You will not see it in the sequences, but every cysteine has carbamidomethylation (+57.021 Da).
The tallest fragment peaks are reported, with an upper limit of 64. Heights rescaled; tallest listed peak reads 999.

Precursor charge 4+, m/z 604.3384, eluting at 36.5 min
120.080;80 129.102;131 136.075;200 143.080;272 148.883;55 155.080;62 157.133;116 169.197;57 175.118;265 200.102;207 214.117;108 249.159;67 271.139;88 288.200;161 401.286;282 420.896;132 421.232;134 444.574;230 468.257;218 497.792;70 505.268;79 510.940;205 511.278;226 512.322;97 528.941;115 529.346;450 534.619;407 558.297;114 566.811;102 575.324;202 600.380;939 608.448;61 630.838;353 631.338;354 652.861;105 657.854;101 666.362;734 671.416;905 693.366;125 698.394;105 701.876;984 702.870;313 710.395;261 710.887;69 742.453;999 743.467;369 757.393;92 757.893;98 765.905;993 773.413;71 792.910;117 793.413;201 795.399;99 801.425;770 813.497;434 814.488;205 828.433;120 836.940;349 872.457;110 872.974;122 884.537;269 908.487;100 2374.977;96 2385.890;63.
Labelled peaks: 175.118 = y(1) +R | 288.200 = y(2) +L | 401.286 = y(3) +L | 529.346 = y(4) +Q | 600.380 = y(5) +A | 671.416 = y(6) +A | 742.453 = y(7) +A | 813.497 = y(8) +A | 566.811 = b(9)^2 | 630.838 = b(10)^2 +Q | 420.896 = b(10)^3 | 666.362 = b(11)^2 +A | 444.574 = b(11)^3 | 701.876 = b(12)^2 +A | 468.257 = b(12)^3 | 765.905 = b(13)^2 +Q | 510.940 = b(13)^3 | 801.425 = b(14)^2 +A | 534.619 = b(14)^3 | 836.940 = b(15)^2 +A | 558.297 = b(15)^3 | 872.457 = b(16)^2 +A | 120.080 = b(2)-H2O^2 | 693.366 = b(12)-NH3^2 | 757.393 = b(13)-NH3^2 | 792.910 = b(14)-NH3^2 | 828.433 = b(15)-NH3^2 | 143.080 = int(AA) | 200.102 = int(QA) | 214.117 = int(AAA) | 271.139 = int(QAA) | 421.232 = b(10)^3 isotope | 511.278 = b(13)^3 isotope | 631.338 = b(10)^2 isotope | 757.893 = b(13)-NH3^2 isotope | 793.413 = b(14)-NH3^2 isotope
Potential peptides:
1. KQQQLLHQQQAAQAAAAAQLLR: secure, 99%
Formula: C103H176N36O31
Monoisotopic mass: 2413.3302 Da
Matched intensity: 77%
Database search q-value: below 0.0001
Protein: MOG interacting and ectopic P-granules protein 1 (mep-1, Q21502)
Residues: 559-580
Protein's organism: Caenorhabditis elegans
Measured neutral mass: 2413.324 Da
Order not shown by the fragments: K1-Q9

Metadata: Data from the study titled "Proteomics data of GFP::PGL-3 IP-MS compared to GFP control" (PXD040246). The sample comes from Caenorhabditis elegans. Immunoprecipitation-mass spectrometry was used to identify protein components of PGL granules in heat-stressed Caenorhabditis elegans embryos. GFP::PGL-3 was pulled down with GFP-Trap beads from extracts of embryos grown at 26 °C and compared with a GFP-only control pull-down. The sample: material: embryos; treatment: heat stress (26 °C); extract: GFP-Trap immunoprecipitation. Peptides were generated by digestion with trypsin. Fragmentation: HCD; instrument: Orbitrap Exploris 480.